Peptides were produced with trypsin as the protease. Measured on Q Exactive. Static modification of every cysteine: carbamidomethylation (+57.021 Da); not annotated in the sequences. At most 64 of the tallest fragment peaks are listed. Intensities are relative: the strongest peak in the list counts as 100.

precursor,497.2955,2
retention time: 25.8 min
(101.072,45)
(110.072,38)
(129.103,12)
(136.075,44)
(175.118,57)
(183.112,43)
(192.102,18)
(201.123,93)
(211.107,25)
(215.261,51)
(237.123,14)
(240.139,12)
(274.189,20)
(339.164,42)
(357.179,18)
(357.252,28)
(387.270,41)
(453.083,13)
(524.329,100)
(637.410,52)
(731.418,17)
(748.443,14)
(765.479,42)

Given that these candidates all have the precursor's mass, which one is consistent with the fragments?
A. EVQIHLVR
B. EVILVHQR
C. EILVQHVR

Option: A; peptide: EVQIHLVR. Match counts for b and y ions: 7 for A, 2 for B and 2 for C.

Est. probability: 99%
What each peak is: 524.329 [y4]; 201.123 [a2]; 175.118 [y1]; 637.410 [y5]; 101.072 [imm Q]; 765.479 [y6]; 339.164 [b3-18]; 387.270 [y3]; 110.072 [imm H]; 211.107 [b2-18]; 274.189 [y2]; 357.179 [b3]; 748.443 [y6-17]